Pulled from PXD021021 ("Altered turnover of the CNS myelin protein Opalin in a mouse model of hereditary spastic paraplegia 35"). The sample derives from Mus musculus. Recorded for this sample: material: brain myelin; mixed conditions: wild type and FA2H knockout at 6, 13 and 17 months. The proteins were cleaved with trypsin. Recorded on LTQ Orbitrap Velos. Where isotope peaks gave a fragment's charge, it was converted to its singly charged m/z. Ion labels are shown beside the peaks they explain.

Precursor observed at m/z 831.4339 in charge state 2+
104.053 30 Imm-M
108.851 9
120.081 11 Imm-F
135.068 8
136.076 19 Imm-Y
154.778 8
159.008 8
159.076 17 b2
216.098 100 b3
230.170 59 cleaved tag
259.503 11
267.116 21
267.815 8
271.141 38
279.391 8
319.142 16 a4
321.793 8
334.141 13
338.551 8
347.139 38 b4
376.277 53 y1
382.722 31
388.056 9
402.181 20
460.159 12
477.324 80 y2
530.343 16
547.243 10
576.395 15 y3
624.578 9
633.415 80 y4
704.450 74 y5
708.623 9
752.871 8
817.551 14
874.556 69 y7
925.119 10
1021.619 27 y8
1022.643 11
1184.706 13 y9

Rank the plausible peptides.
{"TGGMMYFGLAGVTK[TMT6plex]": "99%"}